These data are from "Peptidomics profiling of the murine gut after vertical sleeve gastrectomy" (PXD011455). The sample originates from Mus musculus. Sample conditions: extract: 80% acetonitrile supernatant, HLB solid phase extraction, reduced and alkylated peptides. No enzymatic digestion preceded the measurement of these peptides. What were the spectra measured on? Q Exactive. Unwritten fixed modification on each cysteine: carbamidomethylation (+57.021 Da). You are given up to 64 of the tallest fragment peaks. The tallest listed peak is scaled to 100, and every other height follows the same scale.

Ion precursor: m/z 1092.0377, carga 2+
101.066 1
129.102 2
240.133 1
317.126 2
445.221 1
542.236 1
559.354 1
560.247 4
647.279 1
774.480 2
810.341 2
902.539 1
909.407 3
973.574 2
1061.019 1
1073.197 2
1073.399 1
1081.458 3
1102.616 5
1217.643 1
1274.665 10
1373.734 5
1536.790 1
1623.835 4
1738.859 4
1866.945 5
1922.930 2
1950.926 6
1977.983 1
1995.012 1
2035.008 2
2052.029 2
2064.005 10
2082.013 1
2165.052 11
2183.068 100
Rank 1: MGQKDSYVGDEAQSKRGILT
P(correct): 99%
Monoisotopic mass: 2182.0688 Da; Measured neutral mass: 2182.061 Da; Order taken from the database: S14-K15, R16-I18
Assigned peaks:
101.066 1 [?]
129.102 2 [?]
240.133 1 [?]
317.126 2 [b3]
445.221 1 [b4]
542.236 1 [b5-H2O]
559.354 1 [y5]
560.247 4 [b5]
647.279 1 [b6]
774.480 2 [y7]
810.341 2 [b7]
902.539 1 [y8]
909.407 3 [b8]
973.574 2 [y9]
1061.019 1 [?]
1073.197 2 [?]
1073.399 1 [?]
1081.458 3 [b10]
1102.616 5 [y10]
1217.643 1 [y11]
1274.665 10 [y12]
1373.734 5 [y13]
1536.790 1 [y14]
1623.835 4 [y15]
1738.859 4 [y16]
1866.945 5 [y17]
1922.930 2 [a18]
1950.926 6 [b18]
1977.983 1 [y18-NH3]
1995.012 1 [y18]
2035.008 2 [y19-NH3]
2052.029 2 [y19]
2064.005 10 [b19]
2082.013 1 [?]
2165.052 11 [?]
2183.068 100 [parent]